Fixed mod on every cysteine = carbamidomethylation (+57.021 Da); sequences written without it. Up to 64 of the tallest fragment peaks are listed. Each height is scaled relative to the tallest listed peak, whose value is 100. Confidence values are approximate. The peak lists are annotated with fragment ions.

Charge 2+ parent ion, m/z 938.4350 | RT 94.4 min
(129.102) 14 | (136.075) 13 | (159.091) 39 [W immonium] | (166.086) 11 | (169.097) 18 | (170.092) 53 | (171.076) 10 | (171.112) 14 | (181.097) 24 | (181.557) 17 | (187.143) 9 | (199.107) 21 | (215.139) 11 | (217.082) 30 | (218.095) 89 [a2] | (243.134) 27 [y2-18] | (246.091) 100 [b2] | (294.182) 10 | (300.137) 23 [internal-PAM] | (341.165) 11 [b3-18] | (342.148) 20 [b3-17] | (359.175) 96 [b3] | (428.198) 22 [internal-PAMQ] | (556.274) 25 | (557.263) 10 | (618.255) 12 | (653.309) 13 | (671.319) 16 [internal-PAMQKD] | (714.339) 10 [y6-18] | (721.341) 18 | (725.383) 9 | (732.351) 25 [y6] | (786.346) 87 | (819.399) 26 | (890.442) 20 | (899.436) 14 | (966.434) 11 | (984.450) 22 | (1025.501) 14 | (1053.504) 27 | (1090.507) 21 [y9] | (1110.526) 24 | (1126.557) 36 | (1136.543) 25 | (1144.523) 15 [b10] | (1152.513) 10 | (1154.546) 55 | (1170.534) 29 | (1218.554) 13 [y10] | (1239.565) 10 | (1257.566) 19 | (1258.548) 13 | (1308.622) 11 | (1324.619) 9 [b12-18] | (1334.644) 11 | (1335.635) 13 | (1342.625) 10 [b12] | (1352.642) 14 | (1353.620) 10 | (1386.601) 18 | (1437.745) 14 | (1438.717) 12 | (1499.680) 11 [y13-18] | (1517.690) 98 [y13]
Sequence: NMLPAMQKDDPTWSEL (90%)
Precursor error: +0.6 ppm
Species: Homo sapiens
Observed mass: 1874.855 Da
Order taken from the database: N1-M2, P4-M6, K8-D10, P11-T12, W13-L16

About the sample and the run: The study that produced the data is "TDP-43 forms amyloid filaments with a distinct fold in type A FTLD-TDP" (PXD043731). The sample is from Homo sapiens. The study determines cryo-EM structures of assembled TDP-43 filaments from prefrontal cortex of individuals with type A FTLD-TDP. Mass spectrometry of the sarkosyl-insoluble, pronase-treated filament fraction was used to identify post-translational modifications of assembled TDP-43. The two runs are STAGE-tip fractions of chymotryptic digests; there is no control group. The peptides result from digestion with chymotrypsin. Setup: Orbitrap Eclipse, HCD.